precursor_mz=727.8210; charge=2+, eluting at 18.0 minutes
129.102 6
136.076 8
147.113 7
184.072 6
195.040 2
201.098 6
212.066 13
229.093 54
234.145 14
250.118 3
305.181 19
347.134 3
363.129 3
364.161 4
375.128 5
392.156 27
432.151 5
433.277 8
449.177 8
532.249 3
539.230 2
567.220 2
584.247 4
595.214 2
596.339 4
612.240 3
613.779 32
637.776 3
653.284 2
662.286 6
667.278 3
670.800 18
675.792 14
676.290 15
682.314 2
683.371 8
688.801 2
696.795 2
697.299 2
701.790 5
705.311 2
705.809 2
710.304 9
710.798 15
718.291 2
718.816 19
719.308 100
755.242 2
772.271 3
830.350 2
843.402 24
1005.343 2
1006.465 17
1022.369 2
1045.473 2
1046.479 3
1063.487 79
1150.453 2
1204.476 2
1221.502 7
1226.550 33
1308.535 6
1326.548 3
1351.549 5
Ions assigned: {"y(1)": 147.113, "y(2)": 234.145, "y(3)": 305.181, "y(4)": 433.277, "y(5)": 596.339, "y(6)": 683.371, "y(7)": 843.402, "y(8)": 1006.465, "y(9)": 1063.487, "y(9) 2+": 532.249, "y(10)": 1226.550, "y(10) 2+": 613.779, "y(11) 2+": 670.800, "b(2)": 229.093, "b(3)": 392.156, "b(4)": 449.177, "b(5)": 612.240, "b(6)": 772.271, "b(8)": 1022.369, "b(9)": 1150.453, "b(10)": 1221.502, "b(11)": 1308.535, "y(1)-H2O": 129.102, "y(9)-H2O": 1045.473, "y(11)-NH3 2+": 662.286, "b(2)-NH3": 212.066, "b(3)-NH3": 375.128, "b(4)-NH3": 432.151, "b(5)-NH3": 595.214, "b(6)-NH3": 755.242, "b(8)-NH3": 1005.343, "b(9)-NH3 2+": 567.220, "b(10)-NH3": 1204.476, "a(2)": 201.098, "a(3)": 364.161, "a(5)": 584.247, "precursor-H2O 2+": 718.816, "precursor-NH3 2+": 719.308, "C[Carbamidomethyl]SYK internal": 539.230, "immonium Y": 136.076, "y(9)-H2O 13C": 1046.479}
First choice: NNYGYC[Carbamidomethyl]SYKASK
Estimated confidence: 99%
Formula: C63H91N17O21S; Theoretical neutral mass: 1453.6296 Da; Error: -1.5 ppm; Explained intensity: 84%; Cleavages seen: 11 of 11; Residues whose order the peaks leave open: none

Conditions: Conditions of this sample: run type: standard. Fragmentation = HCD. The peptides are synthetic standards.